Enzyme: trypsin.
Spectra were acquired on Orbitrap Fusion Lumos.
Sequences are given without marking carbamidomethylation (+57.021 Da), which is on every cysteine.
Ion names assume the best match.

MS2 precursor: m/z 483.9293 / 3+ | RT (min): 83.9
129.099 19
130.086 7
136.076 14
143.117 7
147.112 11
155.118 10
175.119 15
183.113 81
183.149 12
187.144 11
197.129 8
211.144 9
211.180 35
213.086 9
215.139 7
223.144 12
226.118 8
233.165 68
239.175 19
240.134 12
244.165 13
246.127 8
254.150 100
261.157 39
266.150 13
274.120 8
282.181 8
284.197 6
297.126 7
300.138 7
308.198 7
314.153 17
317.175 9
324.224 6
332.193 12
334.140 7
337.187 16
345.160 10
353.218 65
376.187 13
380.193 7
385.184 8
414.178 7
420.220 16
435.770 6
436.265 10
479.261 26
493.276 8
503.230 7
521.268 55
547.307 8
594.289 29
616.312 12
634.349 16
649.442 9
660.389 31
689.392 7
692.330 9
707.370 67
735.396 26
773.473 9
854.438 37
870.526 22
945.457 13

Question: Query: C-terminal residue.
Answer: Residue: arginine (R).

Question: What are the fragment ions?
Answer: y1 at 175.119, a2 at 246.127, b2 at 274.120, b3 at 345.160, b4-H2O at 414.178, y4 at 420.220, b5 at 503.230, y5 at 521.268, b6 at 616.312, y6 at 634.349, y7 at 735.396

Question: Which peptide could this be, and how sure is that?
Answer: CLASAIVTITTSGR
Est. probability: 0.99

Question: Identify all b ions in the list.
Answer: b2, b3, b5 and b6.

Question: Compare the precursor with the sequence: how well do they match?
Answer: From the calculated m/z, 483.9292, an error of +0.2 ppm follows.

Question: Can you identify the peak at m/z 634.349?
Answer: The peak at m/z 634.349 comes from y6, that is, the last 6 residues (ITTSGR), charge 1+.

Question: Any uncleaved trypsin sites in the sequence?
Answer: No.